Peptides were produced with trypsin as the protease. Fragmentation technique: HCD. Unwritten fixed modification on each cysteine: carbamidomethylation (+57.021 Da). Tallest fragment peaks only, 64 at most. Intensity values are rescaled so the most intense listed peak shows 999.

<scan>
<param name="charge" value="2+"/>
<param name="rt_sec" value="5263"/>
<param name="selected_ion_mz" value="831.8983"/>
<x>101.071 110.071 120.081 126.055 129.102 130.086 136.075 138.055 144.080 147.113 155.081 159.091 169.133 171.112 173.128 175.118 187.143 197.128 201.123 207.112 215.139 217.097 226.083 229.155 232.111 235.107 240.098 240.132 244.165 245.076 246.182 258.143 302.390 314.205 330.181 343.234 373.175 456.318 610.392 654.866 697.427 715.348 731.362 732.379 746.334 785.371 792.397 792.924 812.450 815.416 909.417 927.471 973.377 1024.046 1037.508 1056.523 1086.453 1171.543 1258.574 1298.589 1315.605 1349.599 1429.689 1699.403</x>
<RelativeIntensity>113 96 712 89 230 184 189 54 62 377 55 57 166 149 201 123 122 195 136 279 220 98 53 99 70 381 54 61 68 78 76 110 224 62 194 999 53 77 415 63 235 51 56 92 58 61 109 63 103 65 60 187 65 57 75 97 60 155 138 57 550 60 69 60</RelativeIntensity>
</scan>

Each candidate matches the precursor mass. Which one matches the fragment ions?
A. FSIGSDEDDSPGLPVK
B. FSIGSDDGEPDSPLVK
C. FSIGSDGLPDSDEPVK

It is A, FSIGSDEDDSPGLPVK. b and y ions matched to peaks: 13 for A, 8 for B and 8 for C.

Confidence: 0.99
Interpreted peaks: F immonium = 120.08 | y1-H2O = 129.10 | y1-NH3 = 130.09 | y1 = 147.11 | PG internal = 155.08 | PV-CO internal = 169.13 | IG internal = 171.11 | SI-CO internal = 173.13 | PV internal = 197.13 | SI internal = 201.12 | a2 = 207.11 | b2-H2O = 217.10 | y2-NH3 = 229.16 | b2 = 235.11 | SIG-H2O internal = 240.13 | DE internal = 245.08 | y2 = 246.18 | SIG internal = 258.14 | b3-H2O = 330.18 | y3 = 343.23 | IGSD internal = 373.18 | y4 = 456.32 | y6 = 610.39 | y7 = 697.43 | y8 = 812.45 | y9 = 927.47 | y10 = 1056.52 | y11 = 1171.54 | y12 = 1258.57 | y13-NH3 = 1298.59 | y13 = 1315.61